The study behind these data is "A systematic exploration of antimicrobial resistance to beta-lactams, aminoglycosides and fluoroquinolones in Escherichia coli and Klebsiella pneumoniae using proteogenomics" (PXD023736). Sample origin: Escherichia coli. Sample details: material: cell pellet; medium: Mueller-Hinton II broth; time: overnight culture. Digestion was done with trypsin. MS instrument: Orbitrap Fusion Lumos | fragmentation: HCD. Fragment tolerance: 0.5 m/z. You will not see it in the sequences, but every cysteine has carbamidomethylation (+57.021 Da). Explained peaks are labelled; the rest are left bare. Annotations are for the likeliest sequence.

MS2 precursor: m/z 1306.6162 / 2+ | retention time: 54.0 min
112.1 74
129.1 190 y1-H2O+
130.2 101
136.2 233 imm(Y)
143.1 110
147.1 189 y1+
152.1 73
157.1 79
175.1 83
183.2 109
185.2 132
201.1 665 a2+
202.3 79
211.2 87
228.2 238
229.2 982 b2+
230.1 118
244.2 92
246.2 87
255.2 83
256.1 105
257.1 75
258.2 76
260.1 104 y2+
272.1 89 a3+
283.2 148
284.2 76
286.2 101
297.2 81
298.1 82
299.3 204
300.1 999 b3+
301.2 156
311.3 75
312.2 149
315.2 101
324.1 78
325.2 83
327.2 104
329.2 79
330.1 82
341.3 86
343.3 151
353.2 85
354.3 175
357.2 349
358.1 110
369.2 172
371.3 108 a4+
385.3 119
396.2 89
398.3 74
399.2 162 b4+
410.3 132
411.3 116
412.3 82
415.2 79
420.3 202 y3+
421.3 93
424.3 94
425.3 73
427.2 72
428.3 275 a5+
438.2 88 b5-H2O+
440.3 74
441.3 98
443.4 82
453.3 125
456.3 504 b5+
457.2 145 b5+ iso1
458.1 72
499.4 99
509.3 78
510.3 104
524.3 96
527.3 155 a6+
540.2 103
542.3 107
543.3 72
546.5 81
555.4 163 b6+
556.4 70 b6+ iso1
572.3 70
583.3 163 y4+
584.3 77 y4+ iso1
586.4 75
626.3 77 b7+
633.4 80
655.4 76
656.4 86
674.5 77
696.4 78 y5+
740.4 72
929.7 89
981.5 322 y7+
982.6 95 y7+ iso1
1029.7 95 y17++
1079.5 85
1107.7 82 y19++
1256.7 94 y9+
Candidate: DLAVGVAEGGAETWCDRELYCLK
How sure: confident
Modified residues: only the fixed ones; Theoretical neutral mass: 2611.2047 Da; Intensity explained: 46%; Bonds covered: 13 of 22; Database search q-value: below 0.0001; From protein: 4-alpha-glucanotransferase (malQ, P15977); Protein's organism: Escherichia coli; Stretches of unproven order: D1-L2, E8-W14, C15-D16, R17-E18